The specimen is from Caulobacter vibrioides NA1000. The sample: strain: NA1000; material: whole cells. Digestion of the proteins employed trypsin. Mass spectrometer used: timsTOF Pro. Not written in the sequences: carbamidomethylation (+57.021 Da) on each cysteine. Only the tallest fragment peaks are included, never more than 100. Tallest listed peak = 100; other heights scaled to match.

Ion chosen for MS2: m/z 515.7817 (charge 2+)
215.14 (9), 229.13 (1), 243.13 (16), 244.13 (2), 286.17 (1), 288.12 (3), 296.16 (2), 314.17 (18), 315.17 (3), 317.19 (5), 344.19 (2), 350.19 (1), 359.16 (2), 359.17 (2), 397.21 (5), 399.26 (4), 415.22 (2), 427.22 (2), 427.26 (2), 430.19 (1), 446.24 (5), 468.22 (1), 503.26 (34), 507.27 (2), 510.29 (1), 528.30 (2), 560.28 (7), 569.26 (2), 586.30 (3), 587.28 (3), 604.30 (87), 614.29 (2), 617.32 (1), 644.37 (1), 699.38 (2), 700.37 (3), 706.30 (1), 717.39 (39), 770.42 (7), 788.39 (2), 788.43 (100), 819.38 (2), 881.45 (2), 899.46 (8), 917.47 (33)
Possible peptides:
1) IEALTGEAAR, very high, 99%
Elemental formula: C43H75N13O16; Mass error: +3.3 ppm; Matched intensity: 91%; Bonds covered: 7 of 9; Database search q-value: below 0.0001; Precursor neutral mass: 1029.549 Da; Residues the ladder does not order: A8-R10
Fragment matches: 317.19 (y3+); 446.24 (y4+); 503.26 (y5+); 604.30 (y6+); 717.39 (y7+); 788.43 (y8+); 917.47 (y9+); 243.13 (b2+); 314.17 (b3+); 427.26 (b4+); 528.30 (b5+); 229.13 (y2-NH3+); 586.30 (y6-H2O+); 587.28 (y6-NH3+); 699.38 (y7-H2O+); 700.37 (y7-NH3+); 350.19 (y7-H2O++); 770.42 (y8-H2O+); 899.46 (y9-H2O+); 296.16 (b3-H2O+); 510.29 (b5-H2O+); 215.14 (a2+); 286.17 (a3+); 399.26 (a4+); 288.12 (internal-TGE); 359.16 (internal-TGEA); 415.22 (internal-EALT)